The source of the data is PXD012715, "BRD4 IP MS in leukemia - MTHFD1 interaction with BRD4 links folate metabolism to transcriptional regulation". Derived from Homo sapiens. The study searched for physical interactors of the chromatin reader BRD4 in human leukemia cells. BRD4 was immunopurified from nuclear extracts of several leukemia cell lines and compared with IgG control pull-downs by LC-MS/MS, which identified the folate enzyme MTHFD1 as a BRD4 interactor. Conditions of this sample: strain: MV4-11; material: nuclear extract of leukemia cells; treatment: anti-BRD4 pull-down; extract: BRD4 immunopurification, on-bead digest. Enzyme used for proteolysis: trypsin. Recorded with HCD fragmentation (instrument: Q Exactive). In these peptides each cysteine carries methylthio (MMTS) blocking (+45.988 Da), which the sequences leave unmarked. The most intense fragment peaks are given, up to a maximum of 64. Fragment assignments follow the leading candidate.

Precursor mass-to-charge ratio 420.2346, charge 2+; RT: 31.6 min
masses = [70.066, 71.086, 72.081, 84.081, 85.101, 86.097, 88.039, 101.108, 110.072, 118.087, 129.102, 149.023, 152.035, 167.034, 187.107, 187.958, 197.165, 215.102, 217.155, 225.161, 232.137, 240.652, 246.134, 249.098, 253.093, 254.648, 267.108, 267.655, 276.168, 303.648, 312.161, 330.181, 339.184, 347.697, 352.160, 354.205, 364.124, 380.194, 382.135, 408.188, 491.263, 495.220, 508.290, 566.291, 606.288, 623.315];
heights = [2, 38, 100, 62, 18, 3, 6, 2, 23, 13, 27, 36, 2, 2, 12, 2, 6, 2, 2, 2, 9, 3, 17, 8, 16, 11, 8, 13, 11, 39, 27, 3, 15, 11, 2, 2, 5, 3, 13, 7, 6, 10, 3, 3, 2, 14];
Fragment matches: y1 118.087, y2 217.155, b4 508.290, b4^2 254.648, b5 623.315, b5^2 312.161, b2-NH3 225.161, b3-NH3 354.205, b4-NH3 491.263, b4-NH3^2 246.134, b5-NH3 606.288, b5-NH3^2 303.648, a1 101.108, internal DV-CO 187.107, internal DV 215.102, internal EH-H2O 249.098, internal HD 253.093, internal EH 267.108, internal HDV 352.160, internal EHD-H2O 364.124, internal IEH 380.194, internal EHD 382.135, internal IEHD 495.220, imm(V) 72.081, imm(K-NH3) 84.081, imm(L/I) 86.097, imm(D) 88.039, imm(H) 110.072
Proposed peptide: KIEHDVV
Estimated confidence: 70%